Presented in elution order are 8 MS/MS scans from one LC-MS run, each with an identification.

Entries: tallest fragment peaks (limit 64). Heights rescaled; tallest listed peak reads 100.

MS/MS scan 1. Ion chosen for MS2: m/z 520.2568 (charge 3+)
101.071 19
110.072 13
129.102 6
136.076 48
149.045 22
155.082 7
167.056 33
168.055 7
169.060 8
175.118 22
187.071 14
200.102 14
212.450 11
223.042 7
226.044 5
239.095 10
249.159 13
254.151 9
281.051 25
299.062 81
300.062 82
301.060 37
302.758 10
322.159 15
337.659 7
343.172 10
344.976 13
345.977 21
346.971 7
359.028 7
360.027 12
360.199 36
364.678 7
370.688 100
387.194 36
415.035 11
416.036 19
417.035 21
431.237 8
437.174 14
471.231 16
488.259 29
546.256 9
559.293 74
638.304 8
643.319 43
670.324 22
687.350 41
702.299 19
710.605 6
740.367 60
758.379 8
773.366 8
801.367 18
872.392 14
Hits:
1) YLAHGC(+57.02)VAQAQGQR | 99%
Fragment matches:
559.293: y5
136.076: imm(Y)
687.350: y6
360.199: y3
488.259: y4
670.324: y6-NH3
175.118: y1
702.299: b6
101.071: imm(Q)
801.367: b7
471.231: y4-NH3
249.159: a2
110.072: imm(H)
343.172: y3-NH3
758.379: y7

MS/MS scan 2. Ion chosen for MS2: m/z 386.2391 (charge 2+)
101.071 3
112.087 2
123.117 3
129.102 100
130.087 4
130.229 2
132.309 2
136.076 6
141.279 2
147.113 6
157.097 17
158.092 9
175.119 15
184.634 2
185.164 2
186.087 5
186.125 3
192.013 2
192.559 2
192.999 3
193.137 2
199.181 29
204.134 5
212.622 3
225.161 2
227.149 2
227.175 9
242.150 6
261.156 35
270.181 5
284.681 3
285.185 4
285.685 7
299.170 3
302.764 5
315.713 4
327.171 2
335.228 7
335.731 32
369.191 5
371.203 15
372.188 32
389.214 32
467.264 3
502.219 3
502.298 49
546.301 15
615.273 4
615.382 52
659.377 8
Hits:
1) GVIIQGGK | 99%
Fragment matches:
129.102: a2
615.382: y6
502.298: y5
261.156: y3
372.188: y4-NH3
389.214: y4
199.181: internal II-CO
157.097: b2
371.203: y4-H2O
227.175: internal II
158.092: internal QG-CO
242.150: internal IQ
147.113: y1
270.181: b3
186.087: internal QG
204.134: y2
130.087: y1-NH3
299.170: internal IQG
101.071: imm(Q)
186.125: y2-H2O

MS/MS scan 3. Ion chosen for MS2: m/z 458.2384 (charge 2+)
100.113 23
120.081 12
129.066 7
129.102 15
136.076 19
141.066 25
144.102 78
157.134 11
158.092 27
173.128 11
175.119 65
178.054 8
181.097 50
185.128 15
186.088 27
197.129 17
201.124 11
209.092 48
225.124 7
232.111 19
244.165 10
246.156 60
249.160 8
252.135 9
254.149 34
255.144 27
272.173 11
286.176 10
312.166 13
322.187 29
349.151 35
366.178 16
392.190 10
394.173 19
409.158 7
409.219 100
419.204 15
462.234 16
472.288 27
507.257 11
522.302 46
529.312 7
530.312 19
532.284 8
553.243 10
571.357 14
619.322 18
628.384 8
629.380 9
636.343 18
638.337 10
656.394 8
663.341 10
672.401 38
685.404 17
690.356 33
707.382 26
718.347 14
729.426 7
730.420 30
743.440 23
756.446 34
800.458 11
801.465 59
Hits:
1) (-17.03)-QPANIYAR | 99%
Taxon: Rattus norvegicus
Fragment matches:
409.219: y3
175.119: y1
246.156: y2
181.097: a2
209.092: b2
522.302: y4
690.356: y6-NH3
158.092: y1-NH3
707.382: y6
136.076: imm(Y)
394.173: b4
619.322: y5-NH3
636.343: y5
462.234: internal ANIY
366.178: a4
507.257: b5
392.190: y3-NH3
252.135: a3

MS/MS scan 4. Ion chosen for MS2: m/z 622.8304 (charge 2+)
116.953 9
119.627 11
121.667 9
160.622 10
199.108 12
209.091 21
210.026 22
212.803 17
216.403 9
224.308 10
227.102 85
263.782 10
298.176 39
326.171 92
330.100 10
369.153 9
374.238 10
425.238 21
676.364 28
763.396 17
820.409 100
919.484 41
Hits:
1) EPVVAPTFEAGK | 90%
Taxon: Rattus norvegicus
Fragment matches:
820.409: y8
326.171: b3
227.102: b2
919.484: y9
298.176: a3
676.364: b7-H2O
425.238: b4
209.091: b2-H2O
199.108: a2

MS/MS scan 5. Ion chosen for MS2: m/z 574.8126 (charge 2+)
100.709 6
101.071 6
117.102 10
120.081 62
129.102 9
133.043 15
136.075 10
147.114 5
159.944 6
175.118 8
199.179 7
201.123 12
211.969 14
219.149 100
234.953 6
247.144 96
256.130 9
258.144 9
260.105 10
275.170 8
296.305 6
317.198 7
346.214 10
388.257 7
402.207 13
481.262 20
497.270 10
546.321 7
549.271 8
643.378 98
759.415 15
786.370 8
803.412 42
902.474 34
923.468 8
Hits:
1) VFVC(+57.02)PGTLQK | 99%
Fragment matches:
219.149: a2
643.378: y6
247.144: b2
120.081: imm(F)
803.412: y7
902.474: y8
133.043: imm(C(cam))
402.207: y7²⁺
346.214: b3
497.270: internal PGTLQ
260.105: internal VC(+57.02)
256.130: internal PGT
129.102: y1-H2O
258.144: y2-NH3
275.170: y2
786.370: y7-NH3
546.321: y5
388.257: y3
101.071: imm(Q)
147.114: y1

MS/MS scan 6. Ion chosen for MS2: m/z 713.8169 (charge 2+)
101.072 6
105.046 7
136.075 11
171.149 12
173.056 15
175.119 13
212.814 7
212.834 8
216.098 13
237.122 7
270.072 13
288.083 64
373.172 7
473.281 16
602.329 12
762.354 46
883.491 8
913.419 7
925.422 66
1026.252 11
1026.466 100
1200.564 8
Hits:
1) DGDITYC(+57.02)ELNAR | 99%
Fragment matches:
1026.466: y8
925.422: y7
288.083: b3
762.354: y6
473.281: y4
173.056: b2
270.072: b3-H2O
175.119: y1
602.329: y5
136.075: imm(Y)
373.172: y6-NH3²⁺

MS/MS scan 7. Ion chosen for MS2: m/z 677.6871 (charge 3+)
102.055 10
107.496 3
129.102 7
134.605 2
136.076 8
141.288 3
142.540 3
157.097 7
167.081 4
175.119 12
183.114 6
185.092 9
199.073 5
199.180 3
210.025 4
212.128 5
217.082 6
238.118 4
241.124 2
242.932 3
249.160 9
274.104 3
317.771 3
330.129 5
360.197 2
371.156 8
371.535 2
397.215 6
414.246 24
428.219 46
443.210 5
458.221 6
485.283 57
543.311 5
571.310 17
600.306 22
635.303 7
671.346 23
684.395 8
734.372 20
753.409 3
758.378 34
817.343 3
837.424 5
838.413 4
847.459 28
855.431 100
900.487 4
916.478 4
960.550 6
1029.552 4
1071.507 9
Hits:
1) YIKDDVILSEPSADAPAAR | 99%
Taxon: Rattus norvegicus
Fragment matches:
855.431: y9
485.283: y5
428.219: y9²⁺
758.378: y8
847.459: b7
414.246: y4
671.346: y7
600.306: y6
734.372: b6
175.119: y1
102.055: imm(E)
1071.507: y11
249.160: a2
185.092: internal PS
371.156: internal PSAD
136.076: imm(Y)
157.097: internal PS-CO
635.303: b5
458.221: internal KDDV
217.082: internal SE
397.215: y4-NH3
330.129: internal DDV
199.073: internal SE-H2O
837.424: y9-H2O
443.210: internal DDVI
167.081: internal PS-H2O
1029.552: b9-H2O
274.104: internal SAD

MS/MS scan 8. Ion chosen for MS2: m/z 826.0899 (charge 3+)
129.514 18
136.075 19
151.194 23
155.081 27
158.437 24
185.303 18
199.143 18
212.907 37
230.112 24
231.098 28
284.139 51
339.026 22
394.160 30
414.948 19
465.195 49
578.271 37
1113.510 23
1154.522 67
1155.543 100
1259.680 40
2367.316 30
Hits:
1) TEYAIPWLNEPSFVFADVIHK | 90%
Fragment matches:
465.195: b4
1259.680: y11
578.271: b5
394.160: b3
231.098: b2
136.075: imm(Y)

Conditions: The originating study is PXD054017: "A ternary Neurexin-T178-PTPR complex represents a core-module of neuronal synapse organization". Species listed for the study: Mus musculus and Rattus norvegicus. Sample conditions: genotype: T178B knockdown (shRNA); treatment: affinity purification with anti-PTPRS; method: Q Exactive HF-X, HCD top25. The sample was digested using trypsin.